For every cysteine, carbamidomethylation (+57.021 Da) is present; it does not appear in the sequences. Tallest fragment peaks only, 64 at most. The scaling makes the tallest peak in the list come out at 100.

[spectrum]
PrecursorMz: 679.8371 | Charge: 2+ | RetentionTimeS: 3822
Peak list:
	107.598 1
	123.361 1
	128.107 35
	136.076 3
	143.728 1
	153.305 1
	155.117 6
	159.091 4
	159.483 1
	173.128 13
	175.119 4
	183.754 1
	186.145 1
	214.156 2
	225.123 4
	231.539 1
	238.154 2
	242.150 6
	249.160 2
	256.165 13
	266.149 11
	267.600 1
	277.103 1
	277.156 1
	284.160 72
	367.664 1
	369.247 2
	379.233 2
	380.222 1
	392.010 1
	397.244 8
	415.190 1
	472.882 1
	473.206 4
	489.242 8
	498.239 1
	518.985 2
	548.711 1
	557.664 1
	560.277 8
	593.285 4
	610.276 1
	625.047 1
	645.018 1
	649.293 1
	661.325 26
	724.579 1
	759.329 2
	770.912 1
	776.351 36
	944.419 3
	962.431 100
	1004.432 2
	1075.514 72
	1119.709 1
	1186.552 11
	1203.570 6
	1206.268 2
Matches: {"[Acetyl]-LQLWDTAGQER": 0.35, "[Acetyl]-LQIWDTAGQER": 0.35, "[Acetyl]-IQLWDTAGQER": 0.15, "[Acetyl]-IQIWDTAGQER": 0.10}
Leucine and isoleucine cannot be told apart here.
Precursor neutral mass: 1357.660 Da
Peak assignments for the leading candidate: a(1) 128.107, immonium W 159.091, y(1) 175.119, int(QL-CO) 214.156, int(QL) 242.150, a(2) 256.165, b(2)-H2O 266.149, b(2) 284.160, a(3) 369.247, b(3)-H2O 379.233, b(3) 397.244, y(3)-NH3 415.190, y(8)-NH3²⁺ 473.206, y(4) 489.242, y(5) 560.277, y(10)-H2O²⁺ 593.285, y(6) 661.325, y(7)-NH3 759.329, y(7) 776.351, y(8)-H2O 944.419, y(8) 962.431, y(9) 1075.514, y(10)-NH3 1186.552, y(10) 1203.570

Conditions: Species: Homo sapiens. Peptides were generated by digestion with trypsin. Acquired with HCD fragmentation.